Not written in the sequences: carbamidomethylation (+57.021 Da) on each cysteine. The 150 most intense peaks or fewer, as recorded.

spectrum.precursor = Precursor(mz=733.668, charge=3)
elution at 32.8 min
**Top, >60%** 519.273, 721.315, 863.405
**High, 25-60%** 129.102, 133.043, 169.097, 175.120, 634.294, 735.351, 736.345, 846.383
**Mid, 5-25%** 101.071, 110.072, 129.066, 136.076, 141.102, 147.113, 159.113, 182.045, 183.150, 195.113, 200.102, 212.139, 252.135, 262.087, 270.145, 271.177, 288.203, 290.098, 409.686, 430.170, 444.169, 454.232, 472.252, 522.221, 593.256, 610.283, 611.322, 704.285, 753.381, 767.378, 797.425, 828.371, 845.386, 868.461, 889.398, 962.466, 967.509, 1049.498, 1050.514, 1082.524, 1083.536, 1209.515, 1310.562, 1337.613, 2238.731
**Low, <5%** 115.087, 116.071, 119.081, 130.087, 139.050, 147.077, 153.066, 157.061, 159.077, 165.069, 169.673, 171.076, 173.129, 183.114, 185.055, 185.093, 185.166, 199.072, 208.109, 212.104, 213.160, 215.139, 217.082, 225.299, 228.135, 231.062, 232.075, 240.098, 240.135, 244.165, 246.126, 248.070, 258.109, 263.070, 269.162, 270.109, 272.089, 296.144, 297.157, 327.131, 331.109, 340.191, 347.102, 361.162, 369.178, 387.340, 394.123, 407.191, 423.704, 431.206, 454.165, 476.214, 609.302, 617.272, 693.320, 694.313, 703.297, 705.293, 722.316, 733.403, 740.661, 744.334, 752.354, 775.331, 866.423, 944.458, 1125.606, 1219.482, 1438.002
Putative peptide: KYDDAQPATCSVQTDACIR
Reliability: 0.99
Mods: only the fixed ones; Molecular formula: C89H143N27O34S2; Bonds covered: 15 of 18; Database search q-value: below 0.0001; From protein: P-type Cu(+) transporter (HMPREF9195_02061, A0AA87TE69); Residues: 787-805
Assigned peaks: y1 175.120 | y2 288.203 | y4 519.273 | y5 634.294 | y6 735.351 | y7 863.405 | y8 962.466 | y9 1049.498 | y10 1209.515 | y11 1310.562 | b3 407.191 | b4 522.221 | b5 593.256 | b6 721.315 | b6++ 361.162 | b7++ 409.686 | b8 889.398 | y2-NH3 271.177 | y3-NH3 431.206 | y5-NH3 617.272 | y7-H2O 845.386 | y7-NH3 846.383 | y8-H2O 944.458 | b6-H2O 703.297 | b6-NH3 704.285 | b11-H2O 1219.482 | a6 693.320 | internal-PA-CO 141.102 | internal-PA 169.097 | internal-TD-H2O 199.072 | internal-AQ 200.102 | internal-TD 217.082 | internal-VQ 228.135 | internal-DD 231.062 | internal-AC 232.075 | internal-CS 248.070 | internal-PAT-H2O 252.135 | internal-TC 262.087 | internal-PAT 270.145 | internal-AQP 297.157 | internal-DAC 347.102 | internal-YDD 394.123 | Q immonium 101.071 | C(cam) immonium 133.043 | Y immonium 136.076 | b6-NH3 iso1 705.293 | b6 iso1 722.316

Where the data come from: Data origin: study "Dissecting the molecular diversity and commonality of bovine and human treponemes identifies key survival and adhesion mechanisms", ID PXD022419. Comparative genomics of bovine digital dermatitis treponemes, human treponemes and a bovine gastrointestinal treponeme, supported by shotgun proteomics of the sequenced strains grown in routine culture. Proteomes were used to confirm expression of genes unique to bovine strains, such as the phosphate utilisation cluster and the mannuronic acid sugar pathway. The sample: material: cell pellet. Digestion was done with trypsin. Instrument for these spectra: Q Exactive.